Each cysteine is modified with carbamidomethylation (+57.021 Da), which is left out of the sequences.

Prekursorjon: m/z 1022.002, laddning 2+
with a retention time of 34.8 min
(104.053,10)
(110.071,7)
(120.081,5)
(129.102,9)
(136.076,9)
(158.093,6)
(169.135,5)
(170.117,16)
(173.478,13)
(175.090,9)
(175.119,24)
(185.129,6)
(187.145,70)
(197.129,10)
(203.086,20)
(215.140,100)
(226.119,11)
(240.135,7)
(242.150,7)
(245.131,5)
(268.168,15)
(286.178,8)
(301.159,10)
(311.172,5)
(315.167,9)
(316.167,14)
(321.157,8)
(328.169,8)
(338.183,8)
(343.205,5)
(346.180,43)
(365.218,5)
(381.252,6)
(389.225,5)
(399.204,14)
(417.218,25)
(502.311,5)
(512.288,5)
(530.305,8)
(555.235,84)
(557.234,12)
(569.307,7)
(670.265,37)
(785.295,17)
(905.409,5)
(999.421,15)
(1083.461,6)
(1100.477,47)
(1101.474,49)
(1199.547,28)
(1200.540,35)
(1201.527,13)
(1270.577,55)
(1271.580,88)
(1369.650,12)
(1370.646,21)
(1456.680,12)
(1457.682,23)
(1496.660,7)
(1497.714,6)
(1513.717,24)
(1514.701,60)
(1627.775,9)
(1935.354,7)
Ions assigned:
* 104.053 = imm M
* 136.076 = imm Y
* 158.093 = y(1)-NH3
* 175.090 = internal-MA-CO
* 175.119 = y(1)
* 185.129 = internal-AL
* 187.145 = a(2)
* 197.129 = b(2)-H2O
* 203.086 = internal-MA
* 215.140 = b(2)
* 242.150 = internal-ALG
* 245.131 = internal-LM
* 315.167 = internal-GSVA
* 321.157 = y(2)-NH3
* 328.169 = b(3)-H2O
* 338.183 = y(2)
* 346.180 = b(3)
* 389.225 = a(4)
* 399.204 = b(4)-H2O
* 417.218 = b(4)
* 502.311 = a(5)
* 512.288 = b(5)-H2O
* 530.305 = b(5)
* 555.235 = y(4)
* 569.307 = b(6)-H2O
* 670.265 = y(5)
* 785.295 = y(6)
* 999.421 = y(7)
* 1083.461 = y(8)-NH3
* 1100.477 = y(8)
* 1101.474 = y(8) isotope
* 1199.547 = y(9)
* 1270.577 = y(10)
* 1369.650 = y(11)
* 1456.680 = y(12)
* 1496.660 = y(13)-NH3
* 1513.717 = y(13)
Best candidate: TLMALGSVAVTK(+86.04)DDGCYR
ID confidence: strong
Modifications: hydroxyisobutyrylation on K12 | Formula: C86H143N23O30S2 | Bond coverage: 15 of 17 | Taxon: Mus musculus | Precursor neutral mass: 2041.989 Da

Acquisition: Sample origin: Mus musculus. The peptides result from digestion with trypsin. The fragmentation method was HCD, and the measurements were made on Q Exactive Plus.